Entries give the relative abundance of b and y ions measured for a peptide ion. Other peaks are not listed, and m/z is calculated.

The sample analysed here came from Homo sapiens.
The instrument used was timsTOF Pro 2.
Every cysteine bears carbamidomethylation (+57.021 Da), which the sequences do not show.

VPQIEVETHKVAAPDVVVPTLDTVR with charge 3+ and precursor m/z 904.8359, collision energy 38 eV
375.235	59	y3
401.227	91	y7^2
438.271	51	b4
450.761	56	y8^2
490.262	46	y4
517.269	45	b9^2
549.830	47	y10^2
567.314	35	b5
581.317	33	b10^2
630.851	42	b11^2
655.869	84	y12^2
666.370	50	b12^2
666.382	34	b6
691.388	49	y13^2
701.888	44	b13^2
750.414	53	b14^2
795.425	61	b7
801.446	60	y7
807.928	80	b15^2
857.462	35	b16^2
900.515	58	y8
906.996	72	b17^2
909.018	80	y17^2
956.531	100	b18^2
999.583	10	y9
1098.652	26	y10
1138.118	11	y21^2
1310.731	43	y12
1402.769	10	b13

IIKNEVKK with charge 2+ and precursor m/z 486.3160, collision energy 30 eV
275.208	39	y2
469.313	58	b4
503.319	27	y4
598.356	15	b5
617.362	90	y5
697.424	33	b6
745.457	100	y6
825.519	12	b7
858.541	59	y7

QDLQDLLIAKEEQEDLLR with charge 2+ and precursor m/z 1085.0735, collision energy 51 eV
401.287	42	y3
516.314	65	y4
600.262	62	b5
1031.500	100	y8
1230.632	17	y10
1267.689	55	b11
1343.717	38	y11

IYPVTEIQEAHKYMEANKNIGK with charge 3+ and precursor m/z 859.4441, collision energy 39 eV
277.155	37	b2
374.207	24	b3
431.261	40	y4
502.763	92	y9^2
574.324	13	b5
641.327	30	b11^2
648.342	32	y11^2
673.399	11	y6
703.366	80	b6
716.872	28	y12^2
744.436	27	y7
752.390	24	y13^2
816.450	73	b7
852.427	35	b14^2
873.479	25	y8
937.483	52	y16^2
952.467	13	b16^2
1002.004	79	y17^2
1004.519	29	y9
1052.528	29	y18^2
1102.062	11	y19^2
1150.589	100	y20^2
1167.583	40	y10
1432.737	13	y12

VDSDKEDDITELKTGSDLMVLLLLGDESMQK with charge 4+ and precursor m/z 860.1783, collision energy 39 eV
493.244	30	y4
794.335	69	y7
907.419	59	y8
924.921	56	b17^2
981.463	13	b18^2
1017.437	41	b9
1020.503	76	y9
1046.983	13	b19^2
1096.517	60	b20^2
1133.587	37	y10
1153.059	100	b21^2
1209.601	42	b22^2
1360.611	24	b12